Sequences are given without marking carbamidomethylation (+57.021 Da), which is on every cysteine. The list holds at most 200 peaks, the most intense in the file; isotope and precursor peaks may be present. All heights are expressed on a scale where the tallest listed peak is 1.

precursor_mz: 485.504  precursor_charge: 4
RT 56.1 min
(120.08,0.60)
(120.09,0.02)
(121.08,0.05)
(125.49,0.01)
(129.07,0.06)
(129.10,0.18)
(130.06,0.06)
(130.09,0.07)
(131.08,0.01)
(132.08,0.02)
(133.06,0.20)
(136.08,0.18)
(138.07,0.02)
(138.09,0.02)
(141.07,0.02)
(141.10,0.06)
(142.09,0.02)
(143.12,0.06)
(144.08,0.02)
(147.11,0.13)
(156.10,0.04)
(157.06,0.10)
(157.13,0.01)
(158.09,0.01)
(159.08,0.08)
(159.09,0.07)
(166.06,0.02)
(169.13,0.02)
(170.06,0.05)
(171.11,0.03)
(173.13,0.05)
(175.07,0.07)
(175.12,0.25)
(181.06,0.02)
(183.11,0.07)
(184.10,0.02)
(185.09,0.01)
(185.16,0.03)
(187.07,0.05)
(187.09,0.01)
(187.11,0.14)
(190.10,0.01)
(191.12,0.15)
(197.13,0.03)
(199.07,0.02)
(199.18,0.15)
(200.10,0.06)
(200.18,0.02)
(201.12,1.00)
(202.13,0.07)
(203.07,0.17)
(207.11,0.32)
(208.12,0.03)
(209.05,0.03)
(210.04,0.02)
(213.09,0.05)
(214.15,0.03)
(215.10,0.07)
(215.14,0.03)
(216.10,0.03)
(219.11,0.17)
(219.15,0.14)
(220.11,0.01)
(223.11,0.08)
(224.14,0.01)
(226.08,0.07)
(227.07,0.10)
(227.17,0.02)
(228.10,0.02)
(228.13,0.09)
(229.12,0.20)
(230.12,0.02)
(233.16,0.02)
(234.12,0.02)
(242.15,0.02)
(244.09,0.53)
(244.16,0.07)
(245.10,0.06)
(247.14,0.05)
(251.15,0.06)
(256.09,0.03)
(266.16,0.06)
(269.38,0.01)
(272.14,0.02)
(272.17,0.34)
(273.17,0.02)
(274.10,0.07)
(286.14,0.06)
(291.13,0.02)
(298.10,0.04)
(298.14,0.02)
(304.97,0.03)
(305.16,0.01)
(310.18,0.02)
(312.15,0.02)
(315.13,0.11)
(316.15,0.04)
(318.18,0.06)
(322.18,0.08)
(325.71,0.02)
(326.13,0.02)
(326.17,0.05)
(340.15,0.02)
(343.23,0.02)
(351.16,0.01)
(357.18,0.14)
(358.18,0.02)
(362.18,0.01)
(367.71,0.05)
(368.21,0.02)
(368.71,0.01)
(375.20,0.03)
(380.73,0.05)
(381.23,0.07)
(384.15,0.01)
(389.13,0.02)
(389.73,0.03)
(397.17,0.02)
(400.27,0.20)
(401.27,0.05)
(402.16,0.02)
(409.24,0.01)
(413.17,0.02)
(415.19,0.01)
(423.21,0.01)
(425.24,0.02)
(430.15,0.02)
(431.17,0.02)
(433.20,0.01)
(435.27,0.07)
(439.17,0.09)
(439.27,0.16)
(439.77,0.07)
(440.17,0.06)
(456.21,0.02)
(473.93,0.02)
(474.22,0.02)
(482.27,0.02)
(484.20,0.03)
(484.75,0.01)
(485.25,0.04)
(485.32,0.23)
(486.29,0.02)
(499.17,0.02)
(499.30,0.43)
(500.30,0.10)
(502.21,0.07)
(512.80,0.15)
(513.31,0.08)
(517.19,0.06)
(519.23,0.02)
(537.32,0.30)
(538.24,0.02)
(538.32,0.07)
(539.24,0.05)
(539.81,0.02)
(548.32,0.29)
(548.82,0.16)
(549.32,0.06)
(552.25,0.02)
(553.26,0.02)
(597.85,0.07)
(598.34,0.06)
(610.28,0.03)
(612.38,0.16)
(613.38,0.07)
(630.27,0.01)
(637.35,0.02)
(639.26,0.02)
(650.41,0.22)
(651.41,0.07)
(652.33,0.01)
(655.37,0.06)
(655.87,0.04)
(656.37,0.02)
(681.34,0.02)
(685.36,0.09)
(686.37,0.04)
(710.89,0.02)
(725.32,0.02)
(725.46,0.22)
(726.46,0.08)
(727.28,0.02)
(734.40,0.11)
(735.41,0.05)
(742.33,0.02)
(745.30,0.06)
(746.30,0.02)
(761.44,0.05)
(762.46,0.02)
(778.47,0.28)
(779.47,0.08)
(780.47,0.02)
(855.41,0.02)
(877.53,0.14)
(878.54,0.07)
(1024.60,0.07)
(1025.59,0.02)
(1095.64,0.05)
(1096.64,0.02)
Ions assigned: 175.12: y(1) +R, 272.17: y(2) +P, 400.27: y(3) +K, 537.32: y(4) +H, 650.41: y(5) +L, 325.71: y(5)++, 778.47: y(6) +Q, 389.73: y(6)++, 877.53: y(7) +V, 439.27: y(7)++, 1024.60: y(8) +F, 512.80: y(8)++, 1095.64: y(9) +A, 548.32: y(9)++, 597.85: y(10)++ +V, 655.37: y(11)++ +D, 229.12: b(2) +DL, 316.15: b(3) +S, 431.17: b(4) +D, 502.21: b(5) +A, 630.27: b(6) +Q, 745.30: b(7) +D, 158.09: y(1)-NH3, 761.44: y(6)-NH3, 381.23: y(6)-NH3++, 539.81: y(9)-NH3++, 710.89: y(12)-NH3++, 298.14: b(3)-H2O, 413.17: b(4)-H2O, 727.28: b(7)-H2O, 201.12: a(2), 474.22: a(5), 143.12: VA-CO internal, 159.08: DA-CO internal, 171.11: VA internal, 175.07: SD-CO internal, 187.07: DA internal, 187.11: DV-CO internal, 191.12: AF-CO internal, 200.10: AQ internal, 203.07: SD internal, 214.15: QL-CO internal, 215.10: DV internal, 216.10: QD-CO internal, 219.11: AF internal, 219.15: FV-CO internal, 228.13: VQ internal, 242.15: QL internal, 244.09: QD internal, 247.14: FV internal, 251.15: LH internal, 256.09: SDA-H2O internal, 266.16: HK internal, 274.10: SDA internal, 286.14: DVA internal, 315.13: DAQ internal, 318.18: VAF internal, 375.20: FVQ internal, 402.16: SDAQ internal, 120.08: imm. F, 121.08: imm. F isotope, 202.13: a(2) isotope, 220.11: AF internal isotope, 230.12: b(2) isotope, 245.10: QD internal isotope, 273.17: y(2) isotope, 401.27: y(3) isotope, 439.77: y(7)++ isotope, 513.31: y(8)++ isotope, 538.32: y(4) isotope, 548.82: y(9)++ isotope, 549.32: y(9)++ 2nd isotope, 651.41: y(5) isotope, 655.87: y(11)++ isotope, 656.37: y(11)++ 2nd isotope, 746.30: b(7) isotope, 779.47: y(6) isotope, 780.47: y(6) 2nd isotope, 878.54: y(7) isotope, 1025.59: y(8) isotope, 1096.64: y(9) isotope
Sequence: DLSDAQDVAFVQLHKPR, 99%
PTMs: none
Elemental formula: C85H135N25O27
Calculated mass: 1937.9959 Da
Backbone bonds with an ion: 15 of 16
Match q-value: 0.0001
Protein: Calmodulin-regulated spectrin-associated protein 1 (Camsap1, A2AHC3)
Protein's organism: Mus musculus
Order not shown by the fragments: D1-L2

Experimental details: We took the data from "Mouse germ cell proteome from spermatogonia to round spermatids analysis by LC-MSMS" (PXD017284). Organism(s): Mus musculus. Sample details: material: male germ cells; fraction: fraction 2. The proteins had been digested by trypsin. MS2 spectra: HCD, acquired on Q Exactive HF.